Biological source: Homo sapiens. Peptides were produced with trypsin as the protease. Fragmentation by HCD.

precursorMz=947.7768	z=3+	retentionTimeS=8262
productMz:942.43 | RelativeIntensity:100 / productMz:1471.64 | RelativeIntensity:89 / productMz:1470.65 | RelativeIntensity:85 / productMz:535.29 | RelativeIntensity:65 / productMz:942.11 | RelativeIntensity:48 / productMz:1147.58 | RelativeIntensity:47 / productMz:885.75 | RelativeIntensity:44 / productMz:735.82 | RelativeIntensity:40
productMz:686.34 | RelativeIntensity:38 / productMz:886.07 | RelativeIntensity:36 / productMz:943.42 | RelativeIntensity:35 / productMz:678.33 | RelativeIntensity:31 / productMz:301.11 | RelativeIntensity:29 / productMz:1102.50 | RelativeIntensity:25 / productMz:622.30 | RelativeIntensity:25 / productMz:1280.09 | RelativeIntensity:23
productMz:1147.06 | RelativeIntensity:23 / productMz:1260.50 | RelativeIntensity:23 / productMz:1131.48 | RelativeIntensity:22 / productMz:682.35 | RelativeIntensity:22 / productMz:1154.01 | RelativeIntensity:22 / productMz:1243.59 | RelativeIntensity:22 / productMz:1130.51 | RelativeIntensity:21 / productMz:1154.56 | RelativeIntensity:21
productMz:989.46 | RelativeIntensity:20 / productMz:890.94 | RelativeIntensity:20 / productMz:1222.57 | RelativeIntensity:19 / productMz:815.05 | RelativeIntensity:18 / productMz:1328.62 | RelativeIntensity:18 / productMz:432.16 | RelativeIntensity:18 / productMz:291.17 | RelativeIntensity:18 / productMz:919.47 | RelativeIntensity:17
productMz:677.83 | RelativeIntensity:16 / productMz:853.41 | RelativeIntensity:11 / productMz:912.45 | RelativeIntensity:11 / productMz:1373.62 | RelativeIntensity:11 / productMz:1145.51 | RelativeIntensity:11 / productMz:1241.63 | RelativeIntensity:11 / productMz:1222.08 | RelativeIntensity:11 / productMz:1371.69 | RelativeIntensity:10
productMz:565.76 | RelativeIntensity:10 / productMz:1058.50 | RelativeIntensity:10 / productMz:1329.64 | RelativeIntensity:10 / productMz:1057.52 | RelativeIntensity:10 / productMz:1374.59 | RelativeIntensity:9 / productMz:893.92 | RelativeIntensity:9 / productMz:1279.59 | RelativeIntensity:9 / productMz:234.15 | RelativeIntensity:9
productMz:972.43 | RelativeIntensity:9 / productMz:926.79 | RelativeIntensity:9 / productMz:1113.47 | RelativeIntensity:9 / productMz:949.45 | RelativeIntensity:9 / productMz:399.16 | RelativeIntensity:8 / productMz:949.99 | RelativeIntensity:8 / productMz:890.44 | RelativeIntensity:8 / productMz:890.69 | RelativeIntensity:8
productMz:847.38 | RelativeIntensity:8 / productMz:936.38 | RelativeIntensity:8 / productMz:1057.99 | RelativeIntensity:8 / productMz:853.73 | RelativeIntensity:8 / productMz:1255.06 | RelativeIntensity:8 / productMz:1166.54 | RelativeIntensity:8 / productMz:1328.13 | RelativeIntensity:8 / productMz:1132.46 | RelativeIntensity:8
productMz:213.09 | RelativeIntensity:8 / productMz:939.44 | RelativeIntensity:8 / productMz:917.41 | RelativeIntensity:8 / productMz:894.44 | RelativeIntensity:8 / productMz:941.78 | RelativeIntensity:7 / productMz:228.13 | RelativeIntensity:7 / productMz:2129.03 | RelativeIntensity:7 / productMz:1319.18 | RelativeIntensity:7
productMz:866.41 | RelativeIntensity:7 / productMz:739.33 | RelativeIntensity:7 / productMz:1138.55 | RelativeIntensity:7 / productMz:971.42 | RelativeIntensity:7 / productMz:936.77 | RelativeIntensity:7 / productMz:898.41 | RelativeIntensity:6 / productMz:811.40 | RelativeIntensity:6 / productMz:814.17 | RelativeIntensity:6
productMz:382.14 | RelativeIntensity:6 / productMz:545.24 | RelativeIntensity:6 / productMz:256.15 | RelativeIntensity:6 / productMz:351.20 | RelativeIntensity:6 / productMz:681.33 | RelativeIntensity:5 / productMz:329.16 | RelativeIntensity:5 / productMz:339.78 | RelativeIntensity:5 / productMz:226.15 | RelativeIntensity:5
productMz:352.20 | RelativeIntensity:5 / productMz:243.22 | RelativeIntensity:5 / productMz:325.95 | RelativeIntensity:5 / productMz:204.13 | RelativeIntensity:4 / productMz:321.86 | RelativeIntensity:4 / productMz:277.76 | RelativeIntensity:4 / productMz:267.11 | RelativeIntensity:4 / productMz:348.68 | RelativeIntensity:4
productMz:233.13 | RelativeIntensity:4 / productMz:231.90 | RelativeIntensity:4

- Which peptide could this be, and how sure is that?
  1) WPDLQSHHELKPLEC(cam)C(cam)EFPFGSK: 99%

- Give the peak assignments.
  [(234.15, "y(2)+"), (291.17, "y(3)+"), (535.29, "y(5)+"), (682.35, "y(6)+"), (811.40, "y(7)+"), (971.42, "y(8)+"), (1131.48, "y(9)+"), (1260.50, "y(10)+"), (1470.65, "y(12)+"), (735.82, "y(12)++"), (989.46, "y(16)++"), (1057.99, "y(17)++"), (1222.08, "y(20)++"), (815.05, "y(20)+++"), (1279.59, "y(21)++"), (1328.13, "y(22)++"), (885.75, "y(22)+++"), (399.16, "b(3)+"), (1130.51, "b(9)+"), (565.76, "b(9)++"), (1243.59, "b(10)+"), (622.30, "b(10)++"), (1371.69, "b(11)+"), (686.34, "b(11)++"), (1154.01, "b(18)++"), (847.38, "b(7)-NH3+"), (1113.47, "b(9)-NH3+"), (677.83, "b(11)-NH3++"), (1145.51, "b(18)-NH3++"), (256.15, "a(2)+"), (1102.50, "a(9)+"), (941.78, "parent-H2O+++"), (942.11, "parent-NH3+++"), (1222.57, "y(20)++ isotope"), (1280.09, "y(21)++ isotope"), (1328.62, "y(22)++ isotope"), (1471.64, "y(12)+ isotope")]